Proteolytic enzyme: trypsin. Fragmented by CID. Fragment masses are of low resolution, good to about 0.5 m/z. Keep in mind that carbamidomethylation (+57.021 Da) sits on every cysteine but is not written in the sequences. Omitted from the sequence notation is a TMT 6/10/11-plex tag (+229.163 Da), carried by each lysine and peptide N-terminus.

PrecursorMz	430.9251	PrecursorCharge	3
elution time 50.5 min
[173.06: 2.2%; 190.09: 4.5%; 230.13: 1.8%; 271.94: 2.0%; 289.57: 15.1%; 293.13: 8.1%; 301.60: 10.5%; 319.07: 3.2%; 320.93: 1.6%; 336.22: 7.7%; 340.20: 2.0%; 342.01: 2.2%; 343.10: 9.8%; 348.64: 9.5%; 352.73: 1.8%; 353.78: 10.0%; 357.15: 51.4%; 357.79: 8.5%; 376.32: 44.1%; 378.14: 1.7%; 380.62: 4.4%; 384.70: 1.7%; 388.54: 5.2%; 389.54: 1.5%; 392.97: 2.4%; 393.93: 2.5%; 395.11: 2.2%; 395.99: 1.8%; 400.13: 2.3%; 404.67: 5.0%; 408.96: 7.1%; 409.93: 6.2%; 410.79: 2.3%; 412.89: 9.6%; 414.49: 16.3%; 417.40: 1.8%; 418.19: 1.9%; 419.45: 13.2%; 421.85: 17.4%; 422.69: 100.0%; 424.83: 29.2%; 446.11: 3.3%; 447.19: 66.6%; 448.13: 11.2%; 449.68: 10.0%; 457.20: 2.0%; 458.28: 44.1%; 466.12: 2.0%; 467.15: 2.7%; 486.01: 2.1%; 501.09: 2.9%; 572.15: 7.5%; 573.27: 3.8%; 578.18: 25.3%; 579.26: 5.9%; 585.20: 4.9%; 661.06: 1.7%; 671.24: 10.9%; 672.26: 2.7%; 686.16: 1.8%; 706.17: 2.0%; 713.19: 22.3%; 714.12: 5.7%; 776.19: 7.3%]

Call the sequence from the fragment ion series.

Precursor at m/z 430.9251 and 3+, hence neutral mass 1289.753 Da.

y series | from C-terminus | start H2O + H+ (19.018):
y1 376.32: +357.30 = K(+229.16)
y2 447.19: +70.87 = A
y3 578.18: +130.99 = M
Beyond the last y ion, up to the whole peptide (MH+): 712.58 = residues left unassigned

b ladder (N-terminus first), start = proton (1.007):
b1 343.10: +342.09 = L/I with the terminal +229.16
b2 457.20: +114.10 = N
b3 585.20: +128.00 = Q
b4 713.19: +127.99 = Q
How far from the last b ion to MH+ minus water? 559.56 = residues left unassigned

The sequence assigned to this spectrum is LNQQMAK, and its computed mass is 1289.753 Da. The masses do not tell L from I, so that choice is not read from the ladders.

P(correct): 0.99
Assigned peaks: b5^2+ 422.69; y2 447.19; b4^2+ 357.15; y1 376.32; b6^2+ 458.28; p-18^3+ 424.83; y3 578.18; b4 713.19; y3^2+ 289.57; y2 iso1 448.13; y4^2+ 353.78; b1 343.10; b3^2+ 293.13; y3 iso1 579.26; b4 iso1 714.12; b3 585.20; b2 457.20